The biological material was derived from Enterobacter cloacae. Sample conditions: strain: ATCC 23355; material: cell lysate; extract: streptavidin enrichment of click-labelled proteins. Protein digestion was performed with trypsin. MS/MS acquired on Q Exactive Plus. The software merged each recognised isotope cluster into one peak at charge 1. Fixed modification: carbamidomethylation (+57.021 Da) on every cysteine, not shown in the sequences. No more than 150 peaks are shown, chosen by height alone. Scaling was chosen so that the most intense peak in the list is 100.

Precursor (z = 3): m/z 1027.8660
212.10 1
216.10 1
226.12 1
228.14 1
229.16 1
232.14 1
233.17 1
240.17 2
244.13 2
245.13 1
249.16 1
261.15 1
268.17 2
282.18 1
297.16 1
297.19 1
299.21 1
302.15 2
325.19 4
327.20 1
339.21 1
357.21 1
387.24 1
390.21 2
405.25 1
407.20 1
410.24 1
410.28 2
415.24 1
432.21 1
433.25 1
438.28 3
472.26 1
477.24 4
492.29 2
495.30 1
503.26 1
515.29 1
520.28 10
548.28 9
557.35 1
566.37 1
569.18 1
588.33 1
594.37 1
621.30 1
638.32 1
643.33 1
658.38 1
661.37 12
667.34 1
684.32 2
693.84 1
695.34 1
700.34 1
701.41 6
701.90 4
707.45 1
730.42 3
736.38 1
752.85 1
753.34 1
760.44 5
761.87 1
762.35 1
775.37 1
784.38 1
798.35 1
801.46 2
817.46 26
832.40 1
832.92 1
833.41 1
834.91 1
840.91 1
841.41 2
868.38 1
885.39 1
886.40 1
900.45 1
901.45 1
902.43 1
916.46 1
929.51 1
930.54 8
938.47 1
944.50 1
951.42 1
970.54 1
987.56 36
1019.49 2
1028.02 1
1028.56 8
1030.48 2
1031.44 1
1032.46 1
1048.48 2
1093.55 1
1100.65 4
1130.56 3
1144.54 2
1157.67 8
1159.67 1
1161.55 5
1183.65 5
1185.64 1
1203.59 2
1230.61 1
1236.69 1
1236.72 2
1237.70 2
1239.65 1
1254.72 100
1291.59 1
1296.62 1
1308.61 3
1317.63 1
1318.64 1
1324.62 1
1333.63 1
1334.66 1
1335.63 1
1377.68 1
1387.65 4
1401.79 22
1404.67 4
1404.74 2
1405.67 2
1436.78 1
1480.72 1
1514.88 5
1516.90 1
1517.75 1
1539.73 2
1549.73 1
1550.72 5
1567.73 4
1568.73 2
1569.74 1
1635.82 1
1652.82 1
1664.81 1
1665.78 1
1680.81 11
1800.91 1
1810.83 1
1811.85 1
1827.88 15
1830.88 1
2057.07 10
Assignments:
390.21: y4
477.24: y5 +S
548.28: y6 +A
661.37: y7 +I
760.44: y8 +V
817.46: y9 +G
930.54: y10 +L
987.56: y11 +G
1100.65: y12 +I
1157.67: y13 +G
1254.72: y14 +P
1401.79: y15 +F
701.41: y15(2+)
1514.88: y16 +I
244.13: b2 +DK
357.21: b3 +L
520.28: b4 +Y
730.42: b6 +PI
801.46: b7 +A
929.51: b8 +Q
1203.59: b10 +CN
1317.63: b11 +N
1404.67: b12 +S
1567.73: b13 +Y
784.38: b13(2+)
1680.81: b14 +I
840.91: b14(2+)
1827.88: b15 +F
245.13: y2-NH3
970.54: y11-NH3
1236.72: y14-H2O
1237.70: y14-NH3
226.12: b2-H2O
339.21: b3-H2O
1387.65: b12-NH3
693.84: b12-H2O(2+)
1549.73: b13-H2O
1550.72: b13-NH3
775.37: b13-H2O(2+)
832.40: b14-NH3(2+)
492.29: a4
1539.73: a13
1652.82: a14
216.10: int(ASG)
228.14: int(GIG)
268.17: int(PGI)
282.18: int(PIA)
302.15: int(FPG)
325.19: int(PGIG)
327.20: int(GLGV)
405.25: int(KLY)
410.24: int(PIAQ)
415.24: int(IFPG)
438.28: int(PGIGL)
495.30: int(PGIGLG)
684.32: int(PIAQCN)
1318.64: b11 isotope
1405.67: b12 isotope
1568.73: b13 isotope
1569.74: b13 2nd isotope
Possible identities: {"DKLYPIAQCNNSYIFPGIGLGVIASGASR": "99%"}
Mass error: +0.3 ppm | Measured neutral mass: 3080.576 Da | Order taken from the database: D1-K2, P5-I6, C9-N10, G26-R29